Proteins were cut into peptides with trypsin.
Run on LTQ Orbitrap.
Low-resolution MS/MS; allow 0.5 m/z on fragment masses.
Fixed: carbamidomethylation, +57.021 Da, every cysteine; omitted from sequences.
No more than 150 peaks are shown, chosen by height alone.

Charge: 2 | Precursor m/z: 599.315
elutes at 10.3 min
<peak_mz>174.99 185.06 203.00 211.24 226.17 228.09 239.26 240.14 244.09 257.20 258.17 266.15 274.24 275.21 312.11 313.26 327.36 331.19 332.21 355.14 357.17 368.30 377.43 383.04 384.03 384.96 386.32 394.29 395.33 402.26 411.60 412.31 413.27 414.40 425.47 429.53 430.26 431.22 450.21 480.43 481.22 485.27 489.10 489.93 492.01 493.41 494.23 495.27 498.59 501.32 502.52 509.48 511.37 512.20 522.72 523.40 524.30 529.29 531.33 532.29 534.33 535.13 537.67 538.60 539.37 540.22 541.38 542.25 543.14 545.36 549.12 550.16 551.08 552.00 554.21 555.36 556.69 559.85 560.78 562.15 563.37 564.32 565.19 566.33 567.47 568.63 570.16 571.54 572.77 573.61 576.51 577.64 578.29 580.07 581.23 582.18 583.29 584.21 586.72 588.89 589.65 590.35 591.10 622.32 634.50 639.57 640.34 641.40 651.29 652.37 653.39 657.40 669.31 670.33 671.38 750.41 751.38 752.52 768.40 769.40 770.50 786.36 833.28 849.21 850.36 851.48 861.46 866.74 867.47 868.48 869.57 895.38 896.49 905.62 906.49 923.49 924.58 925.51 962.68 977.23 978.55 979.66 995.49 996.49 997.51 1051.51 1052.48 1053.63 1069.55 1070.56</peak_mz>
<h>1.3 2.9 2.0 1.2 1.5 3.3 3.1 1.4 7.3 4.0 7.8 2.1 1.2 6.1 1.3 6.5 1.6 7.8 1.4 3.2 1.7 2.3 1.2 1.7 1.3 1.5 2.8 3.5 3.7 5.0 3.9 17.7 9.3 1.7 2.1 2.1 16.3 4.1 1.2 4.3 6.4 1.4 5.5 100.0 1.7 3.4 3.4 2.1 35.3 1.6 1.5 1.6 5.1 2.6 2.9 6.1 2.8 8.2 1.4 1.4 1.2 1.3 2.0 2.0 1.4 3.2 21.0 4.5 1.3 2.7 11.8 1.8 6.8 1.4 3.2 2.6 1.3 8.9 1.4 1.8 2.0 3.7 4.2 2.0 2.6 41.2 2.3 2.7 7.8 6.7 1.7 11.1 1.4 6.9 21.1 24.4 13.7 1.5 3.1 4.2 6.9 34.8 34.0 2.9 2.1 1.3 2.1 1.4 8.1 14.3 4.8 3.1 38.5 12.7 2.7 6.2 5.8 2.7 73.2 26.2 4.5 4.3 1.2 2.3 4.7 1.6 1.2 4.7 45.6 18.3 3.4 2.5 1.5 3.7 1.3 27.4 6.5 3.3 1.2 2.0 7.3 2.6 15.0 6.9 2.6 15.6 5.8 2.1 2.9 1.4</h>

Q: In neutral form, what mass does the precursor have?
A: 1196.615 Da, the result of (m/z minus 1.00728) times 2.

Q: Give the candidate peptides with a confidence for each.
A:
1. TTQVVQEHQK [0.99]

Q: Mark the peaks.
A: 185.06 = b2-18, 257.20 = y2-18, 258.17 = y2-17, 275.21 = y2, 331.19 = b3, 402.26 = a4, 412.31 = y3 or b4-18, 430.26 = b4, 431.22 = b4 isotope, 498.59 = y8^2+, 511.37 = b5-18, 529.29 = b5, 541.38 = y4, 542.25 = y4 isotope, 549.12 = y9^2+, 590.35 = precursor-18^2+, 640.34 = b6-17, 651.29 = y5-18, 652.37 = y5-17, 653.39 = y5-17 isotope, 657.40 = b6, 669.31 = y5, 670.33 = y5 isotope, 750.41 = y6-18, 768.40 = y6, 786.36 = b7, 867.47 = y7, 868.48 = y7 isotope, 923.49 = b8, 924.58 = b8 isotope, 978.55 = y8-17, 979.66 = y8-17 isotope, 995.49 = y8, 996.49 = y8 isotope, 1051.51 = b9, 1052.48 = b9 isotope

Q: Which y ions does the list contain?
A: y2, y4, y5, y6, y7, y8 and y9.